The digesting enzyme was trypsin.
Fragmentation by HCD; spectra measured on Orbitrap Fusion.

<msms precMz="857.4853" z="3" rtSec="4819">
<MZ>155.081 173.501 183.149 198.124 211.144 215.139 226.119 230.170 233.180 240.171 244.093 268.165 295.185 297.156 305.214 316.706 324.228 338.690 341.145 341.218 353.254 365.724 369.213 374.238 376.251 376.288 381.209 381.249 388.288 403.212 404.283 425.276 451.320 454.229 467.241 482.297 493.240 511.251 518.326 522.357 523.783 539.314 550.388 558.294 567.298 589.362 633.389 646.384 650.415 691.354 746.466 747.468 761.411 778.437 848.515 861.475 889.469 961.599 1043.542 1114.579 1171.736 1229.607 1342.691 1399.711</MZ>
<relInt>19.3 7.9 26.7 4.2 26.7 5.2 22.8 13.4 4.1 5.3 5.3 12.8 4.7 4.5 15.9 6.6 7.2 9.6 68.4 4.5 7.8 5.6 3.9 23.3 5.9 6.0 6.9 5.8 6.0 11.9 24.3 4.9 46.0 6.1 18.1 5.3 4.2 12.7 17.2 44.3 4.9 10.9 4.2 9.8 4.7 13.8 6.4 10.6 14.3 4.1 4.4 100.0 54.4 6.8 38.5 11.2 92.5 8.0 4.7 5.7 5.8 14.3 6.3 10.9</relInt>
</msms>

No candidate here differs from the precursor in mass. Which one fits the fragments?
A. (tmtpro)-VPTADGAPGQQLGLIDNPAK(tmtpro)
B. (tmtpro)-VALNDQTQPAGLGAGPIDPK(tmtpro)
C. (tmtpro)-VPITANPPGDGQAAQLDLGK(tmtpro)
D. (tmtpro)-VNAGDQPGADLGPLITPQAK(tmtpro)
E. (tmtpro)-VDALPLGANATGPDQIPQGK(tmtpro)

The answer is D, (tmtpro)-VNAGDQPGADLGPLITPQAK(tmtpro). Tally of matched b and y ions: 3 for A, 2 for B, 3 for C, 19 for D and 2 for E.

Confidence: 0.99
Peak annotations: 451.320 [y1] | 522.357 [y2] | 650.415 [y3] | 747.468 [y4] | 374.238 [y4²⁺] | 848.515 [y5] | 961.599 [y6] | 1171.736 [y8] | 404.283 [b1] | 518.326 [b2] | 589.362 [b3] | 646.384 [b4] | 761.411 [b5] | 889.469 [b6] | 1043.542 [b8] | 1114.579 [b9] | 1229.607 [b10] | 1342.691 [b11] | 1399.711 [b12] | 633.389 [y3-NH3] | 365.724 [y4-NH3²⁺] | 376.288 [a1] | 861.475 [a6] | 155.081 [PG internal] | 183.149 [PL-CO internal] | 198.124 [QP-CO internal] | 211.144 [PL internal] | 215.139 [IT internal] | 226.119 [QP internal] | 244.093 [DQ internal] | 268.165 [LGP internal] | 297.156 [PQA internal] | 324.228 [PLI internal] | 341.145 [DQP internal] | 381.249 [LGPL internal] | 425.276 [PLIT internal] | 454.229 [PGADL internal] | 511.251 [PGADLG internal] | 305.214 [cleaved tag]